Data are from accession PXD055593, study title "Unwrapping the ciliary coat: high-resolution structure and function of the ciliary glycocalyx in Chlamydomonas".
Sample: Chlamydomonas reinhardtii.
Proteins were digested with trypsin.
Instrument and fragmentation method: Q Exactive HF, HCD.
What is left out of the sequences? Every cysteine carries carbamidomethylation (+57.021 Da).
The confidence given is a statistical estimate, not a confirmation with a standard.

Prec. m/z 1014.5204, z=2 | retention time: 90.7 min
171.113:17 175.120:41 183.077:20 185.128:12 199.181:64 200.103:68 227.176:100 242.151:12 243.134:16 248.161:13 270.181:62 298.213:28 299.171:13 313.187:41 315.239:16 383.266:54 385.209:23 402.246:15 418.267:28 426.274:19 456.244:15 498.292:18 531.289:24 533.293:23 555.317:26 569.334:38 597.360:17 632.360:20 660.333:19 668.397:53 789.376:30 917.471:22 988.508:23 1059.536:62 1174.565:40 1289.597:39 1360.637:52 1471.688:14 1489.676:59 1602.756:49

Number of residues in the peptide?
Number of residues: 18.

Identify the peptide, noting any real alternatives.
LLAQLEADDAAKEEEVQR - 99%

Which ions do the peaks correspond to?
175.120 y1+, 185.128 int(LA), 199.181 a2+, 200.103 int(AQ), 227.176 b2+, 242.151 int(QL), 243.134 int(LE), 298.213 b3+, 313.187 int(LAQ), 402.246 y3+, 426.274 b4+, 531.289 y4+, 660.333 y5+, 668.397 b6+, 789.376 y6+, 917.471 y7+, 988.508 y8+, 1059.536 y9+, 1174.565 y10+, 1289.597 y11+, 1360.637 y12+, 1489.676 y13+, 1602.756 y14+

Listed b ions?
b2, b3, b4 and b6.